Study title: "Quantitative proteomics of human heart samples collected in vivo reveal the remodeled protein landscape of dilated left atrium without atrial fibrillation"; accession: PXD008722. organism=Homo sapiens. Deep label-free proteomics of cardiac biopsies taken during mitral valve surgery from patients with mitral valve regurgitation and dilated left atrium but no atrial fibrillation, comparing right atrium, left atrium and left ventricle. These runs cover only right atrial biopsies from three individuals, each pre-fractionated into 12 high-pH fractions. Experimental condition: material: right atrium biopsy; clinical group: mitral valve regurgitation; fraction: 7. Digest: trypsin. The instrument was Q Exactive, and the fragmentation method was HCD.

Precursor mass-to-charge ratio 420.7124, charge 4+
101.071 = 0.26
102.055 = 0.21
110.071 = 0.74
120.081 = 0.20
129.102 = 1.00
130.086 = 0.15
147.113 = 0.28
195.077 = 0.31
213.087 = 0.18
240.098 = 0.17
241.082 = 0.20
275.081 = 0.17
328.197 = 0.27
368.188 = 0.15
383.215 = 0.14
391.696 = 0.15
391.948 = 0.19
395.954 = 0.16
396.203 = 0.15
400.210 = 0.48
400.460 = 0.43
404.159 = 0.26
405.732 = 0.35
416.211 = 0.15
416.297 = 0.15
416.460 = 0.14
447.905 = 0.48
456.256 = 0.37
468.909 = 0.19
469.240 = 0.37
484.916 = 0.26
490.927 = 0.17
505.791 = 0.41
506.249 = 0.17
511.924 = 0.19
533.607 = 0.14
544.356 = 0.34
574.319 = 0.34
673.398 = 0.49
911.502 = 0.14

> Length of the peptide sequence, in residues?
13 residues long.

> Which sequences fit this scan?
- QEQM[Oxidation]HVTHEQIRK, high, 99%

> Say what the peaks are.
y1-H2O at 129.102; H immonium at 110.071; y5 at 673.398; y8++ at 505.791; y7++ at 456.256; y6++ at 405.732; y4 at 544.356; y9++ at 574.319; y1 at 147.113; y5-H2O++ at 328.197; a1 at 101.071; E immonium at 102.055; b2-NH3 at 241.082; b2-H2O at 240.098; precursor-H2O++++ at 416.211; y3 at 416.297; y1-NH3 at 130.086; precursor-NH3++++ at 416.460; y7 at 911.502; y9+++ at 383.215